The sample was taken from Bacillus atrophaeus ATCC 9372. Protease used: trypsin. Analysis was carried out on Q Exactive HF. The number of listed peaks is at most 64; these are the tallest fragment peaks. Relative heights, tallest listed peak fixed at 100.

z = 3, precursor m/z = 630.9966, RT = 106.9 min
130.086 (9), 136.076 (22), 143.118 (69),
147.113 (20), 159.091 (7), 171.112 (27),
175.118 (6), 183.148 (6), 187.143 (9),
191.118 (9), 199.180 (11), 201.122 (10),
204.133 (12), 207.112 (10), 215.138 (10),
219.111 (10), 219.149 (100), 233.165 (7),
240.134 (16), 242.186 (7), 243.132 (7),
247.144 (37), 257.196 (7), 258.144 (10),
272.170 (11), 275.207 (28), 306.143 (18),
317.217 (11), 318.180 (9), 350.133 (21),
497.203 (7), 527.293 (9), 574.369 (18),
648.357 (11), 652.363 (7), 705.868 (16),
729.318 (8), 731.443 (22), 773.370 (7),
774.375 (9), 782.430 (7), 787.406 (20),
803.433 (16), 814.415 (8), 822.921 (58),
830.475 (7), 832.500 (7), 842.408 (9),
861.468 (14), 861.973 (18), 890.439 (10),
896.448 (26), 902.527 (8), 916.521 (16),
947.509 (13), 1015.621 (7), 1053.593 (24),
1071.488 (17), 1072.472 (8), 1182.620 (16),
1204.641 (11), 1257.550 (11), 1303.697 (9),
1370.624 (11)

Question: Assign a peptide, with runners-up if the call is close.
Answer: VFAYDIEHLNDWLKK
Match probability: 99%
Runners-up: none found

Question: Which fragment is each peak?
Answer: 147.113 is y1 | 275.207 is y2 | 574.369 is y4 | 803.433 is y6 | 916.521 is y7 | 527.293 is y8++ | 1182.620 is y9 | 648.357 is y10++ | 705.868 is y11++ | 787.406 is y12++ | 822.921 is y13++ | 896.448 is y14++ | 247.144 is b2 | 318.180 is b3 | 130.086 is y1-NH3 | 257.196 is y2-H2O | 814.415 is y13-NH3++ | 219.149 is a2 | 191.118 is internal-FA-CO | 215.138 is internal-IE-CO | 219.111 is internal-FA | 242.186 is internal-LK | 243.132 is internal-IE | 350.133 is internal-AYD | 497.203 is internal-FAYD | 136.076 is Imm-Y | 159.091 is Imm-W
Looks chimeric with: GISAFIVEKDTPGFIIGK (3+, m/z 631.36): 171.112 is b2 | 204.133 is y2 | 258.144 is b3 | 317.217 is y3 | 731.443 is y7 | 947.509 is y9